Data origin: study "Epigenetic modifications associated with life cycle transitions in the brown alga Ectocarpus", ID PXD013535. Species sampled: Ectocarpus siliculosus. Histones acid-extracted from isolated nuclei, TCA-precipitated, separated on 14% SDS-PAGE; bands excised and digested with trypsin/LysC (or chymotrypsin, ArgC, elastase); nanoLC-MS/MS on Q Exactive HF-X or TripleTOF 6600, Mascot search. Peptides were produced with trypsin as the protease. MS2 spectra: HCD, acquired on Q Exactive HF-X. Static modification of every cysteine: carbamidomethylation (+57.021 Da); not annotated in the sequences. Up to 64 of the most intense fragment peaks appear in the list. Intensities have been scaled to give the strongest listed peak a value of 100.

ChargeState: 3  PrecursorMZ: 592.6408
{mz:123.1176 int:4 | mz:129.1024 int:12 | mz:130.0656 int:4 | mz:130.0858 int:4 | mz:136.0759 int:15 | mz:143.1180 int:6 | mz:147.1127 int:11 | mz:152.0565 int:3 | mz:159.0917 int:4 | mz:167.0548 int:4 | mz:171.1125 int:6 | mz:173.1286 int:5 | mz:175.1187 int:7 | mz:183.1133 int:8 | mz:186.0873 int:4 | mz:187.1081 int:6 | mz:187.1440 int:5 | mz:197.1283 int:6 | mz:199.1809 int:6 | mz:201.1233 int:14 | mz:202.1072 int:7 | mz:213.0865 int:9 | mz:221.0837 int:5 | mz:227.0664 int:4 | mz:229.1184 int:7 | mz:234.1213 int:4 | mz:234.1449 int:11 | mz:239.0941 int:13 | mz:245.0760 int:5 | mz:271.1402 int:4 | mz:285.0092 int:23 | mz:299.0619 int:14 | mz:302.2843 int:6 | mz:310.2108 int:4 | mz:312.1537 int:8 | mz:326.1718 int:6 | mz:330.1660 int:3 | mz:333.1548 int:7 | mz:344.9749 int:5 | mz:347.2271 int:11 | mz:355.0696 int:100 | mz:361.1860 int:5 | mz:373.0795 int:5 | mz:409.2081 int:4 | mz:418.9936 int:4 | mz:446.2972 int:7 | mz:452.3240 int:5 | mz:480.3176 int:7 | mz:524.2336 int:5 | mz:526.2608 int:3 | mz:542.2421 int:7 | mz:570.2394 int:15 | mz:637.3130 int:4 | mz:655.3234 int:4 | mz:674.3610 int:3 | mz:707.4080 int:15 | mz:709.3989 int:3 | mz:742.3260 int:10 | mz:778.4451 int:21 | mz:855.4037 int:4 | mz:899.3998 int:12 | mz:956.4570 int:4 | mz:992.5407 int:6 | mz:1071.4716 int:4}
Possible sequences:
- LSEPDIEDVANFVLSK [0.99]
Modifications: none
Chemical formula: C79H126N18O28
Explained intensity: 37%
Protein's organism: Ectocarpus siliculosus
Order not fixed by the main ion series: L1-S2, P4-D5, N11-F12
Peak identities:
{mz:123.1176 int:4 "none" | mz:129.1024 int:12 "y1-H2O" | mz:130.0656 int:4 "none" | mz:130.0858 int:4 "y1-NH3" | mz:136.0759 int:15 "none" | mz:143.1180 int:6 "none" | mz:147.1127 int:11 "y1" | mz:152.0565 int:3 "none" | mz:159.0917 int:4 "none" | mz:167.0548 int:4 "none" | mz:171.1125 int:6 "none" | mz:173.1286 int:5 "a2" | mz:175.1187 int:7 "none" | mz:183.1133 int:8 "b2-H2O" | mz:186.0873 int:4 "none" | mz:187.1081 int:6 "none" | mz:187.1440 int:5 "none" | mz:197.1283 int:6 "none" | mz:199.1809 int:6 "none" | mz:201.1233 int:14 "b2" | mz:202.1072 int:7 "none" | mz:213.0865 int:9 "none" | mz:221.0837 int:5 "none" | mz:227.0664 int:4 "none" | mz:229.1184 int:7 "none" | mz:234.1213 int:4 "none" | mz:234.1449 int:11 "y2" | mz:239.0941 int:13 "none" | mz:245.0760 int:5 "none" | mz:271.1402 int:4 "none" | mz:285.0092 int:23 "none" | mz:299.0619 int:14 "none" | mz:302.2843 int:6 "none" | mz:310.2108 int:4 "none" | mz:312.1537 int:8 "b3-H2O" | mz:326.1718 int:6 "internal PDI" | mz:330.1660 int:3 "b3" | mz:333.1548 int:7 "internal ANF" | mz:344.9749 int:5 "none" | mz:347.2271 int:11 "y3" | mz:355.0696 int:100 "none" | mz:361.1860 int:5 "internal NFV" | mz:373.0795 int:5 "none" | mz:409.2081 int:4 "b4-H2O" | mz:418.9936 int:4 "none" | mz:446.2972 int:7 "y4" | mz:452.3240 int:5 "none" | mz:480.3176 int:7 "none" | mz:524.2336 int:5 "b5-H2O" | mz:526.2608 int:3 "none" | mz:542.2421 int:7 "b5" | mz:570.2394 int:15 "internal PDIED" | mz:637.3130 int:4 "b6-H2O" | mz:655.3234 int:4 "b6" | mz:674.3610 int:3 "none" | mz:707.4080 int:15 "y6" | mz:709.3989 int:3 "none" | mz:742.3260 int:10 "none" | mz:778.4451 int:21 "y7" | mz:855.4037 int:4 "none" | mz:899.3998 int:12 "b8" | mz:956.4570 int:4 "none" | mz:992.5407 int:6 "y9" | mz:1071.4716 int:4 "none"}